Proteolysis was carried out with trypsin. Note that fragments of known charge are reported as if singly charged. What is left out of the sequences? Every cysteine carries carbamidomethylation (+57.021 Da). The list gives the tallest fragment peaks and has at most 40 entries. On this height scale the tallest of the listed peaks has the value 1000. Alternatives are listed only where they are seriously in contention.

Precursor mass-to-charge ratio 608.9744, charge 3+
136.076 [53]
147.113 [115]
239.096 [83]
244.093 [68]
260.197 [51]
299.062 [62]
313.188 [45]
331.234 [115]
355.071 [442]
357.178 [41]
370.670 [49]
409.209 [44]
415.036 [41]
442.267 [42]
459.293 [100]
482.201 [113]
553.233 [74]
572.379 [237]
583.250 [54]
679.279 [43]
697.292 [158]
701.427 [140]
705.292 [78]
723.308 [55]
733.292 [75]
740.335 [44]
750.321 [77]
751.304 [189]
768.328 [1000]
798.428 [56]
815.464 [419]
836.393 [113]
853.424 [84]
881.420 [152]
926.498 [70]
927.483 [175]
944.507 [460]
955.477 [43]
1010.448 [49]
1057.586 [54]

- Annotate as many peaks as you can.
  147.113 [y1], 244.093 [EN internal], 260.197 [y2], 313.188 [LQA internal], 331.234 [y3], 357.178 [LEN internal], 442.267 [y4-NH3], 459.293 [y4], 482.201 [b4], 572.379 [y5], 583.250 [b5], 679.279 [b6-H2O], 697.292 [b6], 701.427 [y6], 740.335 [a7], 750.321 [b7-H2O], 751.304 [b7-NH3], 768.328 [b7], 815.464 [y7], 881.420 [b8], 926.498 [y8-H2O], 927.483 [y8-NH3], 944.507 [y8], 1010.448 [b9], 1057.586 [y9]

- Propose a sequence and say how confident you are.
    SQHETNALENELQALK: 99%